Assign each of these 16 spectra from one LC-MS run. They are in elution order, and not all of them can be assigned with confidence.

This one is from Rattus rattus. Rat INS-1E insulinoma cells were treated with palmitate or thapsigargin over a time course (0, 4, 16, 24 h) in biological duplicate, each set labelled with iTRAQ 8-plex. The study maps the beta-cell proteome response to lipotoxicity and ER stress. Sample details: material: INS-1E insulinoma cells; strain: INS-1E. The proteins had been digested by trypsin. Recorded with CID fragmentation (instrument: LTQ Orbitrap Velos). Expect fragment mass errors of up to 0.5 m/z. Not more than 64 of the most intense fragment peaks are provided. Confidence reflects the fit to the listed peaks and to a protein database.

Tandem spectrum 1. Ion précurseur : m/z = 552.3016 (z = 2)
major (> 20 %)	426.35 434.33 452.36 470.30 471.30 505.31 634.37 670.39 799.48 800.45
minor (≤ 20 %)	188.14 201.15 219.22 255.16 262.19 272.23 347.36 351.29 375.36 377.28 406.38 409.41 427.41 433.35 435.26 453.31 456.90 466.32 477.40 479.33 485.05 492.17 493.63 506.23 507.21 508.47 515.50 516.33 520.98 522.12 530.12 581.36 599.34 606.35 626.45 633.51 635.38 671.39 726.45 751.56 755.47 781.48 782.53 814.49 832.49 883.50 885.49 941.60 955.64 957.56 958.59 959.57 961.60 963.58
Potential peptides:
1. (itraq8)-EAEPTPR	0.65
Neutral mass: 1102.589 Da
Explained peaks: 272.23 -> y2, 470.30 -> y4, 599.34 -> y5, 670.39 -> y6, 434.33 -> b1, 505.31 -> b2, 634.37 -> b3, 832.49 -> b5, 255.16 -> y2-NH3, 452.36 -> y4-H2O, 581.36 -> y5-H2O, 814.49 -> b5-H2O, 406.38 -> a1, 477.40 -> a2, 606.35 -> a3, 435.26 -> b1 M+1, 471.30 -> y4 M+1, 506.23 -> b2 M+1, 635.38 -> b3 M+1, 671.39 -> y6 M+1

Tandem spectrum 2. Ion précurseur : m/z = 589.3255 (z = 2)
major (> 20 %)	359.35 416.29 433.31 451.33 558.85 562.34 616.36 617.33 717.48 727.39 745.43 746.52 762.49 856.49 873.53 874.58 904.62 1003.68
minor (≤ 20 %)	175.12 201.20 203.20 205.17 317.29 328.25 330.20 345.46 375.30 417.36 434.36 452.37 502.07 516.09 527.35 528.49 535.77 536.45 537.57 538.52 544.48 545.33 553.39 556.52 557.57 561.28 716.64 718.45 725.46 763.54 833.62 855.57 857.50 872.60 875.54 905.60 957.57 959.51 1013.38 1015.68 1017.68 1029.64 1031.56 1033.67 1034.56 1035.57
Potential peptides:
1. (itraq8)-QEAEAAVR	0.98
Precursor mass error: -3.5 ppm
Neutral mass: 1176.636 Da
Explained peaks: 175.12 -> y1, 345.46 -> y3, 416.29 -> y4, 616.36 -> y6, 745.43 -> y7, 433.31 -> b1, 562.34 -> b2, 762.49 -> b4, 904.62 -> b6, 1003.68 -> b7, 328.25 -> y3-NH3, 527.35 -> y5-H2O, 727.39 -> y7-H2O, 545.33 -> y5 or b2-NH3, 417.36 -> y4 M+1, 434.36 -> b1 M+1, 617.33 -> y6 M+1, 746.52 -> y7 M+1, 763.54 -> b4 M+1, 905.60 -> b6 M+1

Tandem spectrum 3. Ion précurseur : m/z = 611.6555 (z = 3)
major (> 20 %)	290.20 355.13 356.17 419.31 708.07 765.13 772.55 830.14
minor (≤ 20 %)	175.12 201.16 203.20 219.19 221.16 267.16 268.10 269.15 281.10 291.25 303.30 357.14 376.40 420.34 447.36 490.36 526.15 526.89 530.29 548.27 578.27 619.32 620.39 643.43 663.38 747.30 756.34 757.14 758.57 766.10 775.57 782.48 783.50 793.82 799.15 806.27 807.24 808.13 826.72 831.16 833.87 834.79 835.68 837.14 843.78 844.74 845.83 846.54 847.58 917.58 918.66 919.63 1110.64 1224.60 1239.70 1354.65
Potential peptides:
1. (itraq8)-NAEK(itraq8)YAEEDR	0.99
Precursor mass error: -4.3 ppm
Neutral mass: 1831.945 Da
Explained peaks: 175.12 -> y1, 290.20 -> y2, 548.27 -> y4, 782.48 -> y6, 490.36 -> b2, 643.43 -> b6^2, 772.55 -> b8^2, 830.14 -> b9^2, 530.29 -> y4-H2O, 663.38 -> y8-H2O^2, 419.31 -> b1 or y3, 619.32 -> y5 or b3, 708.07 -> y9^2 or b7^2, 783.50 -> y6 M+1

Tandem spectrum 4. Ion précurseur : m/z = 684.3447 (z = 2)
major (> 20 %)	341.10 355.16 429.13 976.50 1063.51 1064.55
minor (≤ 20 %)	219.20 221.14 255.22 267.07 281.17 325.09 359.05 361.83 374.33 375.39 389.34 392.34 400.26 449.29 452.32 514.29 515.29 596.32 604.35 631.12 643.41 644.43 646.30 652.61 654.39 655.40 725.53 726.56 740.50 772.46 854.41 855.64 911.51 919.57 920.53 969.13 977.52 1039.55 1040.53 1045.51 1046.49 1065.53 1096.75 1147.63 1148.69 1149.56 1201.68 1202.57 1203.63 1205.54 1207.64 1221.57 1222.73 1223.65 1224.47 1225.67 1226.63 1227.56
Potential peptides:
1. (itraq8)-SGFEEGGAGPR	0.90
Precursor mass error: -2.6 ppm
Neutral mass: 1366.675 Da
Explained peaks: 400.26 -> y4, 514.29 -> y6, 643.41 -> y7, 772.46 -> y8, 919.57 -> y9, 976.50 -> y10, 392.34 -> b1, 449.29 -> b2, 596.32 -> b3, 725.53 -> b4, 854.41 -> b5, 911.51 -> b6, 1039.55 -> b8, 1096.75 -> b9, 255.22 -> y2-NH3, 515.29 -> y6 M+1, 644.43 -> y7 M+1, 726.56 -> b4 M+1, 920.53 -> y9 M+1, 977.52 -> y10 M+1, 1040.53 -> b8 M+1

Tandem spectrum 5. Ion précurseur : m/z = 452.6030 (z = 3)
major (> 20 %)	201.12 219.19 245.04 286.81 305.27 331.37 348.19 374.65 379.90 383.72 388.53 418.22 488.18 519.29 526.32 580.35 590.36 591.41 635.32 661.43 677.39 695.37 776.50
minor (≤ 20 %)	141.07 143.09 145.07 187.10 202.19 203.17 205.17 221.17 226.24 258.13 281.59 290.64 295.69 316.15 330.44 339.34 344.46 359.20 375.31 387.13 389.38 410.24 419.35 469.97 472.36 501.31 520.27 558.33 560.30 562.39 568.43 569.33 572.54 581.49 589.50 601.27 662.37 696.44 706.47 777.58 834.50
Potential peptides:
1. (itraq8)-LTAADEK(itraq8)	0.95
2. (itraq8)-ITAADEK(itraq8)	0.05
Precursor mass error: -3.4 ppm
Neutral mass: 1354.787 Da
Explained peaks (best match): 226.24 -> y1^2, 580.35 -> y2, 290.64 -> y2^2, 695.37 -> y3, 348.19 -> y3^2, 383.72 -> y4^2, 469.97 -> y6^2, 418.22 -> b1, 519.29 -> b2, 590.36 -> b3, 661.43 -> b4, 331.37 -> b4^2, 776.50 -> b5, 677.39 -> y3-H2O, 410.24 -> y5-H2O^2, 501.31 -> b2-H2O, 562.39 -> a3, 520.27 -> b2 M+1, 581.49 -> y2 M+1, 591.41 -> b3 M+1, 662.37 -> b4 M+1, 696.44 -> y3 M+1, 777.58 -> b5 M+1

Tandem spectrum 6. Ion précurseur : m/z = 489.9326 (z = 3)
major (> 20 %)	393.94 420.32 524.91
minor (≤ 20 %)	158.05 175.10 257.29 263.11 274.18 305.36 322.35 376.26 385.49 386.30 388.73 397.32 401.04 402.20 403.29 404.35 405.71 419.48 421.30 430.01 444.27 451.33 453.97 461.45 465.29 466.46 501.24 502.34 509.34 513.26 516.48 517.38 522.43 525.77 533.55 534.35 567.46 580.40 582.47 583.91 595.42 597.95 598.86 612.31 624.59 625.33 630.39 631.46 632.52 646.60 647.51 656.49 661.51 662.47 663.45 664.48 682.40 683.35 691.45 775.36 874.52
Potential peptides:
1. (itraq8)-DFDREVQVR	0.99
Precursor mass error: -1.7 ppm
Neutral mass: 1466.776 Da
Explained peaks: 175.10 -> y1, 274.18 -> y2, 402.20 -> y3, 501.24 -> y4, 630.39 -> y5, 393.94 -> y6^2, 451.33 -> y7^2, 524.91 -> y8^2, 420.32 -> b1, 567.46 -> b2, 682.40 -> b3, 419.48 -> b4^2, 597.95 -> b7^2, 403.29 -> y3 M+1, 421.30 -> b1 M+1, 502.34 -> y4 M+1, 631.46 -> y5 M+1, 683.35 -> b3 M+1

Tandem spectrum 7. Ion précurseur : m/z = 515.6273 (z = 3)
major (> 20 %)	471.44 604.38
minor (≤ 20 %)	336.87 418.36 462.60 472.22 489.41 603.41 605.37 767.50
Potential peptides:
1. (itraq8)-LADPGDREVLR	0.90
Precursor mass error: -1.6 ppm
Neutral mass: 1543.860 Da
Explained peaks: 471.44 -> y8^2, 418.36 -> b1, 489.41 -> b2, 604.38 -> b3, 605.37 -> b3 M+1

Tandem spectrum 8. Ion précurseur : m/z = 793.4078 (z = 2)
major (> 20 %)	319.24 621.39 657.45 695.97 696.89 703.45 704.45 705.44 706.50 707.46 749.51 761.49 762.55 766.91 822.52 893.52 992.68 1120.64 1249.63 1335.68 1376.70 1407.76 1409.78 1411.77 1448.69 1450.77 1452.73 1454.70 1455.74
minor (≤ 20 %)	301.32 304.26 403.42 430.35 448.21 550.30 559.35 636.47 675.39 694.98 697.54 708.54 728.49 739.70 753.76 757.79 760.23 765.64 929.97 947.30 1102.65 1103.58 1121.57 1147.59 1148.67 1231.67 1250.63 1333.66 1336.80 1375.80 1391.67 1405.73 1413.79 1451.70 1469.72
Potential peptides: unassigned
Neutral mass: 1584.801 Da

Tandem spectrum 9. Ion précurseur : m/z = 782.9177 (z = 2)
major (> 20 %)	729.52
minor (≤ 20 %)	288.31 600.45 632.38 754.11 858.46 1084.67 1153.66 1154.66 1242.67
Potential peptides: unidentified
Neutral mass: 1563.821 Da

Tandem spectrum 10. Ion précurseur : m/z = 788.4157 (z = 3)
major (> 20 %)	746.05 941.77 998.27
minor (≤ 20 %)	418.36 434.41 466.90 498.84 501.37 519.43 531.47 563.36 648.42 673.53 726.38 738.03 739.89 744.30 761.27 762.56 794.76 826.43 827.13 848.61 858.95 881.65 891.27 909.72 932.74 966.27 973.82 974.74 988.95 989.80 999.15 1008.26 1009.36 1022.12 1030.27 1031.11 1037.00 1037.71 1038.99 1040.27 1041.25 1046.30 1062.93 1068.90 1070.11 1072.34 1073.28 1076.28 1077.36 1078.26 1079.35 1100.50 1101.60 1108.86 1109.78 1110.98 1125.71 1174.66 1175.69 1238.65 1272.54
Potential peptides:
1. (itraq8)-LTELSM(ox)QDEELM(ox)K(itraq8)R	0.90
Precursor mass error: -3.4 ppm
Neutral mass: 2362.225 Da
Explained peaks: 1125.71 -> y6, 563.36 -> y6^2, 973.82 -> y13^2, 418.36 -> b1, 519.43 -> b2, 648.42 -> b3, 761.27 -> b4, 848.61 -> b5, 1238.65 -> b8, 501.37 -> b2-H2O

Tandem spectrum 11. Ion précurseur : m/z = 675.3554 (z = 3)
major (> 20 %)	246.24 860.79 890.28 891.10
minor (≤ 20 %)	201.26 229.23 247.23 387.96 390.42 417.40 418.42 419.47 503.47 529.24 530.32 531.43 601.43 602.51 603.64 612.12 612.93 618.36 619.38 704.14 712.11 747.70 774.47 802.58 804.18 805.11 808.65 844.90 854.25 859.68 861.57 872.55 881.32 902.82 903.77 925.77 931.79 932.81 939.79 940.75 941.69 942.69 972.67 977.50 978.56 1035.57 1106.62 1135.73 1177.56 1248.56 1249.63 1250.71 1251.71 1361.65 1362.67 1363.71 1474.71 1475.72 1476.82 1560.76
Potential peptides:
1. (itraq8)-LLAAEGLYDRPC(cam)DAR	0.99
Precursor mass error: -1.0 ppm
Neutral mass: 2023.044 Da
Explained peaks: 246.24 -> y2, 618.36 -> y5, 774.47 -> y6, 387.96 -> y6^2, 612.12 -> y10^2, 712.11 -> y12^2, 747.70 -> y13^2, 804.18 -> y14^2, 418.42 -> b1, 531.43 -> b2, 602.51 -> b3, 802.58 -> b5, 859.68 -> b6, 972.67 -> b7, 1135.73 -> b8, 1250.71 -> b9, 704.14 -> b10^2, 890.28 -> b13^2, 390.42 -> a1, 419.47 -> b1 M+1, 603.64 -> b3 M+1, 619.38 -> y5 M+1, 1251.71 -> b9 M+1

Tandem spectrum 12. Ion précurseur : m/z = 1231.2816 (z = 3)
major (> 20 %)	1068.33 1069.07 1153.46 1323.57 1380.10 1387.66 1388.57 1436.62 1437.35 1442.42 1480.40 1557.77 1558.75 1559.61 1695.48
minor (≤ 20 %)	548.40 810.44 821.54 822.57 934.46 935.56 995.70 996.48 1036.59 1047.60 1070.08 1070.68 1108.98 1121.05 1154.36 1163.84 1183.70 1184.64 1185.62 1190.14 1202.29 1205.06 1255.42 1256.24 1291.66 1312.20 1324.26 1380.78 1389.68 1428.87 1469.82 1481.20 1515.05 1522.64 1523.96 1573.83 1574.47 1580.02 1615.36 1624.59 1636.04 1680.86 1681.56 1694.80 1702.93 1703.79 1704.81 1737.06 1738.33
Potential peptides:
1. (itraq8)-C(cam)ANC(cam)PYLGM(ox)PAFK(itraq8)PGEQVLLSSSNLQDA	0.90
Precursor mass error: -2.1 ppm
Neutral mass: 3690.823 Da
Explained peaks: 821.54 -> y8, 934.46 -> y9, 1047.60 -> y10, 1557.77 -> y15, 995.70 -> y16^2, 1069.07 -> y17^2, 1153.46 -> y19^2, 1255.42 -> y21^2, 810.44 -> b4, 1070.68 -> b6, 1183.70 -> b7, 1387.66 -> b9, 1702.93 -> b12, 1068.33 -> b13^2, 1323.57 -> b18^2, 1380.10 -> b19^2, 1436.62 -> b20^2, 822.57 -> y8 M+1, 1388.57 -> b9 M+1, 1558.75 -> y15 M+1, 1703.79 -> b12 M+1

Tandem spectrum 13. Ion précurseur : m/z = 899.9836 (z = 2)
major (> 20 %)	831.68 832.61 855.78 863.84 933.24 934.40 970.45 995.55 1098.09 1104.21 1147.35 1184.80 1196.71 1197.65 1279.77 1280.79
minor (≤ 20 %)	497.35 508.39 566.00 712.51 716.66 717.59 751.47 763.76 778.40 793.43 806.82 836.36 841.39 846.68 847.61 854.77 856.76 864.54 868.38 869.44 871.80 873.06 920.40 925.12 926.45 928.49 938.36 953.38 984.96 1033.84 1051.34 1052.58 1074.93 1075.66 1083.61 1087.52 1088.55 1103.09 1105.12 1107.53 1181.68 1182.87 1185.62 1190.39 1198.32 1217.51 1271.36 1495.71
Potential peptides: not identified
Neutral mass: 1797.953 Da

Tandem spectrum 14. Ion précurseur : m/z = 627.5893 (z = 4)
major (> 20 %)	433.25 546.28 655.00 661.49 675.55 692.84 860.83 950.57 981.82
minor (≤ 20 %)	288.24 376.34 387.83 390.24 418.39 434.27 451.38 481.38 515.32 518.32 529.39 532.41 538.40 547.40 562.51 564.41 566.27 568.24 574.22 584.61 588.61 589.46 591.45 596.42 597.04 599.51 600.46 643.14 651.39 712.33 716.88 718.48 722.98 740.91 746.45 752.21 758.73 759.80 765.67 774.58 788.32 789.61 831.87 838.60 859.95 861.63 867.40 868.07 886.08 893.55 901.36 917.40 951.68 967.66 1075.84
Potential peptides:
1. (itraq8)-IENISTLQQLQM(ox)LELGSNR	0.99
Precursor mass error: -3.5 ppm
Neutral mass: 2506.328 Da
Explained peaks: 376.34 -> y3, 433.25 -> y4, 546.28 -> y5, 675.55 -> y6, 788.32 -> y7, 532.41 -> y9^2, 716.88 -> y12^2, 867.40 -> y15^2, 418.39 -> b1, 661.49 -> b3, 774.58 -> b4, 1075.84 -> b7, 722.98 -> b10^2, 860.83 -> b12^2, 981.82 -> b14^2, 529.39 -> b2-H2O or y5-NH3, 434.27 -> y4 M+1

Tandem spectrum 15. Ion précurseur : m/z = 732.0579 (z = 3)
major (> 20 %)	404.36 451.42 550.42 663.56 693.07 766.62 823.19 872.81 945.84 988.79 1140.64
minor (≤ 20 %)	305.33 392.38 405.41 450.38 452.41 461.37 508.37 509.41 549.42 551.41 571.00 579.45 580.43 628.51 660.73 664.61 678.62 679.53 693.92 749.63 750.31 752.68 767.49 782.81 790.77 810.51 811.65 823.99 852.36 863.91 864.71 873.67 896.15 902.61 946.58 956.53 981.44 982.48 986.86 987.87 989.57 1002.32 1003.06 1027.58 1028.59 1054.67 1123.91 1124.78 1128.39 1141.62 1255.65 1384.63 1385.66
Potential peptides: no peptide assigned
Neutral mass: 2193.152 Da

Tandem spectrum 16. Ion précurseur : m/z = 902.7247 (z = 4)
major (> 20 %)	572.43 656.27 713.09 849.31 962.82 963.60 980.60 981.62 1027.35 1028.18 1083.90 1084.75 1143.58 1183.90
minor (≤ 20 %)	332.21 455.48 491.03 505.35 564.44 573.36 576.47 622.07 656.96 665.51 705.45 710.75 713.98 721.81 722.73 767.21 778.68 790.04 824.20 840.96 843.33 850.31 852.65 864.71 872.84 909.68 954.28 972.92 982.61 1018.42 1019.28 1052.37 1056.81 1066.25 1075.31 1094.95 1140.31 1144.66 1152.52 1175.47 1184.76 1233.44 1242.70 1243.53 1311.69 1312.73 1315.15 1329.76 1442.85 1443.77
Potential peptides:
1. (itraq8)-SIAEM(ox)GAYVSLLEYNNIEGM(ox)ILLSELSRR	0.90
Precursor mass error: +3.2 ppm
Neutral mass: 3606.870 Da
Explained peaks: 767.21 -> y13^2, 824.20 -> y14^2, 962.82 -> y16^2, 1027.35 -> y17^2, 1083.90 -> y18^2, 1140.31 -> y19^2, 1183.90 -> y20^2, 1233.44 -> y21^2, 505.35 -> b2, 576.47 -> b3, 705.45 -> b4, 852.65 -> b5, 909.68 -> b6, 980.60 -> b7, 491.03 -> b7^2, 1143.58 -> b8, 572.43 -> b8^2, 1242.70 -> b9, 622.07 -> b9^2, 1329.76 -> b10, 665.51 -> b10^2, 1442.85 -> b11, 778.68 -> b12^2, 1311.69 -> b10-H2O, 843.33 -> b13^2 or y7-NH3, 1144.66 -> b8 M+1, 1243.53 -> b9 M+1, 1312.73 -> b10-H2O M+1, 1443.77 -> b11 M+1